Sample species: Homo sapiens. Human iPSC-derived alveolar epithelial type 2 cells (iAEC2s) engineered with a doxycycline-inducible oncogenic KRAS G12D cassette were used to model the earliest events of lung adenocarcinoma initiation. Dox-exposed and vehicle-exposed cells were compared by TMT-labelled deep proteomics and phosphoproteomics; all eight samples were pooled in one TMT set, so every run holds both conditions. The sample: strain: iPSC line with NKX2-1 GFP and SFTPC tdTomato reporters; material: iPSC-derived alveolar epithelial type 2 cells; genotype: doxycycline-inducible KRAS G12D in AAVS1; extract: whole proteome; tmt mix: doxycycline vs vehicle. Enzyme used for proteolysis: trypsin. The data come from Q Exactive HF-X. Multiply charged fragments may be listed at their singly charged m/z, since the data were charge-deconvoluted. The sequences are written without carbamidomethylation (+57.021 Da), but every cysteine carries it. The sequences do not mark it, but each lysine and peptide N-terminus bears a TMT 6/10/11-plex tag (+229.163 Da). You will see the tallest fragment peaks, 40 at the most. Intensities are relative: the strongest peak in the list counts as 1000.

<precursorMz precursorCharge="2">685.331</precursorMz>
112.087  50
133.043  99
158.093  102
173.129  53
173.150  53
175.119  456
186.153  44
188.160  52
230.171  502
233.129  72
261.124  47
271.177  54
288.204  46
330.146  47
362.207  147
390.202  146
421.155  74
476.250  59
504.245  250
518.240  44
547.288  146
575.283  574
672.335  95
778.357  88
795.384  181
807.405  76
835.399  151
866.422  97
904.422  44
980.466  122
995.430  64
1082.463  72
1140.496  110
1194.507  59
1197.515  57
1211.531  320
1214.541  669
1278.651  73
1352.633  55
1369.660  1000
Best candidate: CNAPYCSLR
Chance of being right: 99%
Other contenders: nothing close
Intensity explained: 75%; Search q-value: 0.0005; Organism: Homo sapiens; Residues whose order the peaks leave open: none
Peak annotations: precursor = 1369.660; b3 = 575.283; intact tag = 230.171; y1 = 175.119; b2 = 504.245; y6 = 795.384; b5 = 835.399; a1 = 362.207; b1 = 390.202; a3 = 547.288; y8 = 980.466; y1-NH3 = 158.093; immonium C(cam) = 133.043; y7 = 866.422; b4 = 672.335; y6-NH3 = 778.357; a5 = 807.405; int(PYC) = 421.155; b7 = 1082.463; int(PY-CO) = 233.129; b6 = 995.430; a2 = 476.250; y2-NH3 = 271.177; immonium R-NH3 = 112.087; int(PY) = 261.124; y2 = 288.204; y4-NH3 = 518.240